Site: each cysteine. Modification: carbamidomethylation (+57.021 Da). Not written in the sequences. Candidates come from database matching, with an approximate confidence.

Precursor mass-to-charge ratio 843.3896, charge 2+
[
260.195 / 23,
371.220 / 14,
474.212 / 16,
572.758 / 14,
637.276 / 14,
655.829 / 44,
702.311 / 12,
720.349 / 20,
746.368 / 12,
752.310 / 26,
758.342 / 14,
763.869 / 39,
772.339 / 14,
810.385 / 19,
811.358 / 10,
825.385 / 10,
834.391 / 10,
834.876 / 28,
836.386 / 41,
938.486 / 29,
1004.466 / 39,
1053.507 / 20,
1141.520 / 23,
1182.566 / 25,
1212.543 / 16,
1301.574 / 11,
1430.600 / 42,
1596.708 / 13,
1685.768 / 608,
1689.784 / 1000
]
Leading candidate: ASSLDAHEETGGVEQR (prob. 0.90)
Formula: C67H108N22O29
Calculated monoisotopic mass: 1684.7653 Da
Precursor error: -0.4 ppm
Cleavages seen: 5 of 15
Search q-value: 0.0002
Protein: Serine/threonine-protein phosphatase 4 regulatory subunit 1 (Ppp4r1, Q8K2V1)
Location: 537-552
Neutral mass: 1684.765 Da
Residues whose order the peaks leave open: A1-D5, T10-R16
Labelled peaks:
474.212	b5
746.368	y7
811.358	b8
834.391	precursor-H2O^2+
834.876	precursor-NH3^2+
1004.466	y9
1141.520	y10
1212.543	y11
1596.708	y15-H2O
1685.768	precursor

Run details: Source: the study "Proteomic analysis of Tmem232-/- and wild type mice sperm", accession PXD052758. Sample species: Mus musculus. Recorded for this sample: material: sperm from caudal epididymis; time: 8 weeks old; multiplexed genotypes: Tmem232 knockout and wild type. For digestion, trypsin was used. The peptides were measured on timsTOF Pro. These are deconvoluted peaks, so an ion of higher charge, the precursor included, can appear at its 1+ m/z.